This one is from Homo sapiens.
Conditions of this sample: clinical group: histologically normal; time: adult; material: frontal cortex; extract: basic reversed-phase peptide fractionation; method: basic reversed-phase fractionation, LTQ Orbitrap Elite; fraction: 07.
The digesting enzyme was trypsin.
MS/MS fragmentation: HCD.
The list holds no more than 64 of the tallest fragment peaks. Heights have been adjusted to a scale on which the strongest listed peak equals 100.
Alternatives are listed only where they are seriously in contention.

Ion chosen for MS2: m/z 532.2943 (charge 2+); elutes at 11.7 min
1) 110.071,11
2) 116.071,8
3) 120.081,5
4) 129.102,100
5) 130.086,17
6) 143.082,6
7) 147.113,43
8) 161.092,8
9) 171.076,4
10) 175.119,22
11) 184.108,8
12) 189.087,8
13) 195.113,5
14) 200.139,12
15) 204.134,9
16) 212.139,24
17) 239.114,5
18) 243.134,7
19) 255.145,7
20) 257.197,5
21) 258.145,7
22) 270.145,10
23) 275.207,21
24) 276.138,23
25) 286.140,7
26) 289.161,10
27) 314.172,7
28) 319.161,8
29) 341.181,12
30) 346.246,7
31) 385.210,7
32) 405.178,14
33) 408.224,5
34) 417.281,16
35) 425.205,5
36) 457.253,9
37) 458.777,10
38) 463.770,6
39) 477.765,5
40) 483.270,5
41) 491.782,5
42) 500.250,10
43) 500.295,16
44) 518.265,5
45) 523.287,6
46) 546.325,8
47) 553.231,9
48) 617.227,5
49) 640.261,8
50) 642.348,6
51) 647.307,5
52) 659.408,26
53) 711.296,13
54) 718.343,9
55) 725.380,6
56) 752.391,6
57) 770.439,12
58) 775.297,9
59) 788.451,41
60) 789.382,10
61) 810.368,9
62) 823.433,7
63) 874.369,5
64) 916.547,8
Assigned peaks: 147.11 y1, 275.21 y2, 346.25 y3, 417.28 y4, 546.33 y5, 659.41 y6, 788.45 y7, 916.55 y8, 458.78 y8^2+, 276.14 b2, 405.18 b3, 518.27 b4, 647.31 b5, 718.34 b6, 789.38 b7, 129.10 y1-H2O, 130.09 y1-NH3, 257.20 y2-H2O, 770.44 y7-H2O, 212.14 b2-CH4SO, 341.18 b3-CH4SO, 500.25 b4-H2O, 725.38 b7-CH4SO, 500.30 precursor-CH4SO^2+, 523.29 precursor-H2O^2+, 314.17 internal-LEA, 385.21 internal-LEAA
Candidates:
  M(ox)KELEAAKK (0.99)
Chemical formula: C45H82N12O15S; Calculated mass: 1062.5743 Da; Precursor mass error: -0.3 ppm; Intensity explained: 62%; From protein: Protein kinase C and casein kinase substrate in neurons protein 1 (PACSIN1, Q9BY11); Order not fixed by the main ion series: none